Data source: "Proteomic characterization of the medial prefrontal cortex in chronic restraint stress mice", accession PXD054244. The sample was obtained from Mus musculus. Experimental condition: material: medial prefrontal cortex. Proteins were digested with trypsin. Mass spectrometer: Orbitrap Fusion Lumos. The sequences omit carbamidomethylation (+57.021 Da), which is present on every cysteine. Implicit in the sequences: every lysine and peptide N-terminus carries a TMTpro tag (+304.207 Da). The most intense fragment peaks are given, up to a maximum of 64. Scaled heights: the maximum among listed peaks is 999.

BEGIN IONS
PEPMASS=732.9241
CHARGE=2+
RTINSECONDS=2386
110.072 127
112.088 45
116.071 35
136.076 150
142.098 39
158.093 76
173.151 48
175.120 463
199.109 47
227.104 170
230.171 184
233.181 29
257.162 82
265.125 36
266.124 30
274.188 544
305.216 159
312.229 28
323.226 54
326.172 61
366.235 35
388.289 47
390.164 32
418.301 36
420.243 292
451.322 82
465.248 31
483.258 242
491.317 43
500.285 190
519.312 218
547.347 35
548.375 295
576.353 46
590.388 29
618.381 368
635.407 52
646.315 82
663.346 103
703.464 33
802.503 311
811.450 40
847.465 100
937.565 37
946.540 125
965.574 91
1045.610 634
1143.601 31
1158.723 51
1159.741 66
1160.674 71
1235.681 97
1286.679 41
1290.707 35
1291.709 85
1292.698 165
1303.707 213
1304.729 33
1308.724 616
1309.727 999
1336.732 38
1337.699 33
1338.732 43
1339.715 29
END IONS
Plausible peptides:
  DVVLAYPEVR: 0.99
Modified residues: only the fixed ones
Molecular formula: C61[13C]7H110N14[15N]2O19
Calculated mass: 1463.8309 Da
Explained intensity: 53%
Bonds covered: 7 of 9
From protein: ATP-dependent RNA helicase A (Dhx9, O70133)
Residues: 531-540
Protein's organism: Mus musculus
Precursor neutral mass: 1463.834 Da
Order not shown by the fragments: L4-A5, P7-E8
Fragment annotation: Imm-R-NH3 (112.088) | Imm-Y (136.076) | y1-NH3 (158.093) | y1 (175.120) | internal-PE-CO (199.109) | internal-PE (227.104) | y2-NH3 (257.162) | y2 (274.188) | whole tag (305.216) | internal-VVL (312.229) | internal-PEV (326.172) | internal-YPE (390.164) | b1 (420.243) | y4-NH3 (483.258) | a2 (491.317) | y4 (500.285) | b2 (519.312) | a3 (590.388) | b3 (618.381) | y5 (663.346) | b5 (802.503) | y7 (847.465) | a6 (937.565) | y8 (946.540) | b6 (965.574) | y9 (1045.610)